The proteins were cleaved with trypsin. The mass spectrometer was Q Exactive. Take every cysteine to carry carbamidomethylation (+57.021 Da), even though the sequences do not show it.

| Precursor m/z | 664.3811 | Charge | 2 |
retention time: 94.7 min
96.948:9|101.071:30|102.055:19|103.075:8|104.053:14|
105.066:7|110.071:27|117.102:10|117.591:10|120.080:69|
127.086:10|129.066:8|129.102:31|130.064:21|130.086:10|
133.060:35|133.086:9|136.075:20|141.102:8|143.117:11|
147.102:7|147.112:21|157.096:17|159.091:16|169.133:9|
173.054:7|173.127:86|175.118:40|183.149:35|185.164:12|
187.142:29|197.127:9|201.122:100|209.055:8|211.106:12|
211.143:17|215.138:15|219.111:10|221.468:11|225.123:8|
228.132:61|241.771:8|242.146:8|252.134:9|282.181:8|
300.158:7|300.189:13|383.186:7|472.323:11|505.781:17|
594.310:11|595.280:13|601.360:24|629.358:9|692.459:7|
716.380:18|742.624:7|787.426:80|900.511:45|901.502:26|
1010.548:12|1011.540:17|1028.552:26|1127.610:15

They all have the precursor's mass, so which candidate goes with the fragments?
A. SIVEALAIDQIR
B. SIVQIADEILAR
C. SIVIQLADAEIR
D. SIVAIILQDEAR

B fits best. Ion types: b and y; matched: 3 for A, 8 for B, 4 for C and 3 for D.

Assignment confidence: 99%
Annotated peaks:
101.071: imm(Q)
102.055: imm(E)
173.127: a2
175.118: y1
201.122: b2
282.181: b3-H2O
300.189: b3
472.323: y4
505.781: y9-H2O²⁺
601.360: y5
716.380: y6
787.426: y7
900.511: y8
1010.548: y9-H2O
1011.540: y9-NH3